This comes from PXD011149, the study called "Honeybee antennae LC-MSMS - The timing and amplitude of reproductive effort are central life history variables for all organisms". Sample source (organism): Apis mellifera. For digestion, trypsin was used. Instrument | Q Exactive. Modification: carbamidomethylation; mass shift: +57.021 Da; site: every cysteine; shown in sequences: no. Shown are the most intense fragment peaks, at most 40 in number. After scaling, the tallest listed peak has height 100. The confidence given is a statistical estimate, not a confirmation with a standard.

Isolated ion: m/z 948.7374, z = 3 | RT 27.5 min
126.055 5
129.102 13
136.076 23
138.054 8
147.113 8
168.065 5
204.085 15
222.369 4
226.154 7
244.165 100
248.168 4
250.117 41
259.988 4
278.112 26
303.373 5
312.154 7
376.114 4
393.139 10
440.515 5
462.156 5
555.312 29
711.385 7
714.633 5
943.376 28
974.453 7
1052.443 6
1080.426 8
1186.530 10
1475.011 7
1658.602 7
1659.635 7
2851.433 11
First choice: NYDSVSNSDRDGYGQPDGGSSMPVDPK [0.90]
Chemical formula: C116H174N34O48S
Calculated monoisotopic mass: 2843.1940 Da
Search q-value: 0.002
Protein match: Hrp65 protein isoform X1 (726178, A0A7M7M5V9)
Taxon: Apis mellifera
Precursor neutral mass: 2843.190 Da
Assignments: y1 +K at 147.113 | y2 +P at 244.165 | y5 +PVD at 555.312 | y10 at 974.453 | y12 +PD at 1186.530 | b2 +NY at 278.112 | b3 +D at 393.139 | y1-H2O at 129.102 | y2-H2O at 226.154 | b3-NH3 at 376.114 | b4-H2O at 462.156 | a2 at 250.117 | int PVD at 312.154 | imm. Y at 136.076